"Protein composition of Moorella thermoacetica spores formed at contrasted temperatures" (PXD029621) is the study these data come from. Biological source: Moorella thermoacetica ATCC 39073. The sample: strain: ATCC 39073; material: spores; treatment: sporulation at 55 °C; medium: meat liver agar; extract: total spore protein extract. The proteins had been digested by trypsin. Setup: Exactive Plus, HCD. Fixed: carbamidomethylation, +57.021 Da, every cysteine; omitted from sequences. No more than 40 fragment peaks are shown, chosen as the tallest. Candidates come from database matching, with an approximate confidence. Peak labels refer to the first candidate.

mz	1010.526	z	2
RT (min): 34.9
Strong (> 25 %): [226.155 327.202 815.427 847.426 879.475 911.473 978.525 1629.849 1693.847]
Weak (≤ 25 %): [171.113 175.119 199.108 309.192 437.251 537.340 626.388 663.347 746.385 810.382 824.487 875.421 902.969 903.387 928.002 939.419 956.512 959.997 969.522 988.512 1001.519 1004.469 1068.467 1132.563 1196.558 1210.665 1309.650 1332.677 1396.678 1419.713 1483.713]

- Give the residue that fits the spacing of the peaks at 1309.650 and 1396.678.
  Spacing 87.028 -> serine (S), residue mass 87.032.

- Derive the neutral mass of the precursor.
  Computed: 2019.037 Da. Method: (m/z − 1.00728) × 2.

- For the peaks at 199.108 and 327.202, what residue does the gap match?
  Peak-to-peak difference 128.094; matches lysine (K), residue mass 128.095.

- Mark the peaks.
  y1+ = 175.119, y3+ = 437.251, y5+ = 663.347, y6+ = 810.382, y7+ = 939.419, y8+ = 1068.467, y9+ = 1196.558, y10+ = 1309.650, y11+ = 1396.678, y12+ = 1483.713, y14+ = 1693.847, y14++ = 847.426, y15++ = 911.473, y16++ = 959.997, b2+ = 199.108, b3+ = 327.202, b5+ = 537.340, b8+ = 824.487, b11+ = 1210.665, y6-CH4SO+ = 746.385, y7-CH4SO+ = 875.421, y8-CH4SO+ = 1004.469, y9-CH4SO+ = 1132.563, y11-CH4SO+ = 1332.677, y12-CH4SO+ = 1419.713, y14-CH4SO+ = 1629.849, y14-CH4SO++ = 815.427, y15-CH4SO++ = 879.475, y15-NH3++ = 902.969, y16-CH4SO++ = 928.002, b3-H2O+ = 309.192, a2+ = 171.113, prec-CH4SO++ = 978.525, prec-H2O++ = 1001.519, internal-PK = 226.155, internal-PISSLK = 626.388

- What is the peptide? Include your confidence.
    TPKPISSLKEEM[+15.9949]PEVYR, probability 99%

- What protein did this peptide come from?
  Pyruvate, phosphate dikinase (Moth_0607, Q2RKV2), residues 288 to 304 (other genes whose proteins hold it: 1).

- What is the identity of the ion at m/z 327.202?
  m/z 327.202 is due to b3+, that is, the first 3 residues (TPK), charge 1+.